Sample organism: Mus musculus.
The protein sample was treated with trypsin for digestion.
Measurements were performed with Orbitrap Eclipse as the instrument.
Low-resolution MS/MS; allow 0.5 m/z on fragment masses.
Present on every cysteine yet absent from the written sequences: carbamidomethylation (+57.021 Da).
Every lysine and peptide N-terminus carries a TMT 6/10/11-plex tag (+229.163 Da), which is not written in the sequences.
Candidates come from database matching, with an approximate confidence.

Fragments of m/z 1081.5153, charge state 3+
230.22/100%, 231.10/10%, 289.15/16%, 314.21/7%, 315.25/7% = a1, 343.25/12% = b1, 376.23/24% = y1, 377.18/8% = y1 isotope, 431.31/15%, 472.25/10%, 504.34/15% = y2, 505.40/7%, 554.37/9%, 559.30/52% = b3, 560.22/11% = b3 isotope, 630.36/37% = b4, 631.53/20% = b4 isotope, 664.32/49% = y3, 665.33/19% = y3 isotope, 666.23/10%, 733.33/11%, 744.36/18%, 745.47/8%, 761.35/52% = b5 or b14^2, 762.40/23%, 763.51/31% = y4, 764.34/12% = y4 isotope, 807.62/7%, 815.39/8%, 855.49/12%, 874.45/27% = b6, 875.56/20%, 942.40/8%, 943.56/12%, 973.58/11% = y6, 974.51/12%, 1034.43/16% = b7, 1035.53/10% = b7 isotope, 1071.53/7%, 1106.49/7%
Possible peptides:
* ITDAMICAGGSGASSCQGDSGGPLVCQK (prob. 90%)
Theoretical neutral mass: 3241.5241 Da | Precursor error: -0.0 ppm | Matched intensity: 55% | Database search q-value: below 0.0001 | Protein: Chymopasin (Ctrl, Q9ER05) | Protein positions: 195-222 | Species: Mus musculus | Observed mass: 3241.524 Da